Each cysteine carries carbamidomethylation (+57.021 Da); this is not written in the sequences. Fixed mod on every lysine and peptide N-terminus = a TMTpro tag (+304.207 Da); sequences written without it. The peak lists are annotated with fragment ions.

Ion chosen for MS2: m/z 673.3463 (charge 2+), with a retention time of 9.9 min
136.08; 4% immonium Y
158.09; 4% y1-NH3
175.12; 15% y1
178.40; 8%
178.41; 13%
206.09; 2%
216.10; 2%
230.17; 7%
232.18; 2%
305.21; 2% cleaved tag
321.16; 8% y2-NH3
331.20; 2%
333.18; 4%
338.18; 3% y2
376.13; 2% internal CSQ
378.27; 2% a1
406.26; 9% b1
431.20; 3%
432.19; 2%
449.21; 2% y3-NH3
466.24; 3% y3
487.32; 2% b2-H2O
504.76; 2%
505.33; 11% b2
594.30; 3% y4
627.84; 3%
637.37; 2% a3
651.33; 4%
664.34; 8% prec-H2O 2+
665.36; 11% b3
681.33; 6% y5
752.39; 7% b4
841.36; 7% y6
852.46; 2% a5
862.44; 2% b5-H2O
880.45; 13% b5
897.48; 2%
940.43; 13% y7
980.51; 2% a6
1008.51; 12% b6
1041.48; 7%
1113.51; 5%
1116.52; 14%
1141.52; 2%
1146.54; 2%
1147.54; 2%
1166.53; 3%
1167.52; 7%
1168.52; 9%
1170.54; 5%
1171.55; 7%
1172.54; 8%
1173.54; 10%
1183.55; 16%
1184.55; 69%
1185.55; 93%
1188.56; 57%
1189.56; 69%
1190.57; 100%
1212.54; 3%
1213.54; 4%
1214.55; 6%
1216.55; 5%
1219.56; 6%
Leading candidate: TVCSQQYR (99%)
Mods: only the fixed ones; Precursor mass error: -0.0 ppm; Bond coverage: 7 of 7; From protein: Inverted formin-2 (INF2, Q27J81); Protein positions: 170-177; Precursor neutral mass: 1344.678 Da; Order not fixed by the main ion series: none

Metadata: Taxonomy: Homo sapiens. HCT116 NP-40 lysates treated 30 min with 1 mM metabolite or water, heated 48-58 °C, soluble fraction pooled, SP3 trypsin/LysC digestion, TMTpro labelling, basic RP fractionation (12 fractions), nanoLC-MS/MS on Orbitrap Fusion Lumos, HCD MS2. The sample: strain: HCT116; material: cell lysate; extract: soluble fraction after 48-58 °C heat gradient; multiplexed treatments: water control, O-acetyl-ADP-ribose, ADP-ribose, nicotinamide, NAD, AMP (1 mM each). Protein digestion was performed with trypsin. These are HCD spectra acquired on Orbitrap Fusion Lumos.